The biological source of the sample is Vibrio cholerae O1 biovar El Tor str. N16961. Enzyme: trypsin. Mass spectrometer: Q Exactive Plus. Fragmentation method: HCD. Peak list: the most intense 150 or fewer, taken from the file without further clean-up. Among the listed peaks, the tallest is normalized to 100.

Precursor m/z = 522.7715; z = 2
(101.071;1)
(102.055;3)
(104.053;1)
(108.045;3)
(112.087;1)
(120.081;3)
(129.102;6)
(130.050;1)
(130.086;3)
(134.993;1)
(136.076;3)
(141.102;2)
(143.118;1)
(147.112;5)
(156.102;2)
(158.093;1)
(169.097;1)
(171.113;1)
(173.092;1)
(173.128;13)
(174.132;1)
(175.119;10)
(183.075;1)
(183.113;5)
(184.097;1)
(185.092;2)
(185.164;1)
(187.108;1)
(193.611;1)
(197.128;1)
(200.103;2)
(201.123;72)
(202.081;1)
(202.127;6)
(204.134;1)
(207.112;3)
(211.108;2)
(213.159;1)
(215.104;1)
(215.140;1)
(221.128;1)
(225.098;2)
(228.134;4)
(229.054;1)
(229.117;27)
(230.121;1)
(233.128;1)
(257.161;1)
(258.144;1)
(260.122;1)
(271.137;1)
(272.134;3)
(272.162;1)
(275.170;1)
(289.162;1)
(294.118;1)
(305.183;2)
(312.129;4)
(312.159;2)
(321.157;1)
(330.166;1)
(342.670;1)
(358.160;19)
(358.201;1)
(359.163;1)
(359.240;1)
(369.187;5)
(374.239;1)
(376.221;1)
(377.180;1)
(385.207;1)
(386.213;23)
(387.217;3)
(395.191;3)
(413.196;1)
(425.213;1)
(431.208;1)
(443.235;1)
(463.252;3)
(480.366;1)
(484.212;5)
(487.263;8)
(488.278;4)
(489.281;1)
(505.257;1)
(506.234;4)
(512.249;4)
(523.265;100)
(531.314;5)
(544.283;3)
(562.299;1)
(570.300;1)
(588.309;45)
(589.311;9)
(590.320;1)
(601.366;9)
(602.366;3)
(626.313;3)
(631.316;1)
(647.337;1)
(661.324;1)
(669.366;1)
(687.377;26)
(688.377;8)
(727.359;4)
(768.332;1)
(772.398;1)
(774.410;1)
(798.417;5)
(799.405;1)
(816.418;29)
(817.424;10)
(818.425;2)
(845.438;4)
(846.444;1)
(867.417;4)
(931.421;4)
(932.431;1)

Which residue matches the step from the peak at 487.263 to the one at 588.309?
The separation is 101.046, consistent with threonine (T) at residue mass 101.048.

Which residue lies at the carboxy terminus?
It is arginine (R).

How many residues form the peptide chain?
A total of 10 residues.

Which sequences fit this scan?
1. DIEVTTPGGR, 0.99

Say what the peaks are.
- E immonium, 102.055
- R-NH3 immonium, 112.087
- y1-NH3, 158.093
- y1, 175.119
- a2, 201.123
- a2 isotope, 202.127
- b2-H2O, 211.108
- b2, 229.117
- b2 isotope, 230.121
- y3-NH3, 272.134
- y3, 289.162
- a3, 330.166
- b3, 358.160
- b3 isotope, 359.163
- y4-NH3, 369.187
- y4, 386.213
- y4 isotope, 387.217
- y5, 487.263
- y6-H2O, 570.300
- y6, 588.309
- y6 isotope, 589.311
- y6 2nd isotope, 590.320
- y7-H2O, 669.366
- y7, 687.377
- y7 isotope, 688.377
- y8, 816.418
- y8 isotope, 817.424
- y8 2nd isotope, 818.425

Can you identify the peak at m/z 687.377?
The signal at m/z 687.377 corresponds to y7, namely the last 7 residues (VTTPGGR), charge 1+.

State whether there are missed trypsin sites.
None were missed.

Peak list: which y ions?
y1, y3, y4, y5, y6, y7 and y8.